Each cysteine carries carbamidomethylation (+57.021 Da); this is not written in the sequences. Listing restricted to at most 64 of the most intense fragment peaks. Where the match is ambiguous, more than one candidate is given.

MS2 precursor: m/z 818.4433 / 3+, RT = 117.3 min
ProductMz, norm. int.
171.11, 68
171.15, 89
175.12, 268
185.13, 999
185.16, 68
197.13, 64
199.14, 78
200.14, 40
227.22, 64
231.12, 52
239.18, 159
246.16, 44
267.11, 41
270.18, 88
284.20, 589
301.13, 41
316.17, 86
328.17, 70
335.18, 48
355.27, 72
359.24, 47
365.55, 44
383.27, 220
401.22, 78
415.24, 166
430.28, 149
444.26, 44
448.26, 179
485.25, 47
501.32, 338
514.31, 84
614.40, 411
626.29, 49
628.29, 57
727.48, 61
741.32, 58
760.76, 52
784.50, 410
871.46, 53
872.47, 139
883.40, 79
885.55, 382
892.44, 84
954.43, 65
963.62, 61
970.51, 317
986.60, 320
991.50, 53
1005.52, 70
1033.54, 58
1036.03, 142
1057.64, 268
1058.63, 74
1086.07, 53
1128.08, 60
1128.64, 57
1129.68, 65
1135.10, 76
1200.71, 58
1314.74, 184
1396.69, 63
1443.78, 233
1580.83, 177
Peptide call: IAVVMPVYHEDAAATTGLLAALAR - high
Modified residues: none
Monoisotopic mass: 2452.3148 Da
Bonds covered: 18 of 23
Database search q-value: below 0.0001
Source protein: Glucans biosynthesis glucosyltransferase H (Pden_1315, A1B1M6)
Location: 148-171
Protein's organism: Paracoccus denitrificans
Neutral mass: 2452.308 Da
Residues the ladder does not order: I1-A2, P6-Y8, D11-A13
Marked peaks:
- internal AV, 171.11
- internal VV-CO, 171.15
- y1, 175.12
- b2, 185.13
- internal PV, 197.13
- internal VV, 199.14
- internal VM, 231.12
- y2, 246.16
- internal HE, 267.11
- internal AVV, 270.18
- b3, 284.20
- internal YH, 301.13
- internal VMP, 328.17
- a4, 355.27
- y3, 359.24
- b4, 383.27
- internal AVVM, 401.22
- y4, 430.28
- y5, 501.32
- b5, 514.31
- y6, 614.40
- internal PVYHE, 626.29
- y7, 727.48
- internal PVYHED, 741.32
- y8, 784.50
- y9, 885.55
- y19++, 970.51
- y10, 986.60
- y20++, 1036.03
- y11, 1057.64
- y22++, 1135.10
- y14, 1314.74
- b13, 1396.69
- y15, 1443.78
- y16, 1580.83

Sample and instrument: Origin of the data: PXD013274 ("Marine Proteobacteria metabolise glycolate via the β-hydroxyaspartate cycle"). The biological source of the sample is Paracoccus denitrificans PD1222. Experimental condition: strain: PD1222; material: cells; time: mid-exponential phase; extract: SDS lysate, tryptic peptides (SP3). enzyme=trypsin. Instrument used: Q Exactive.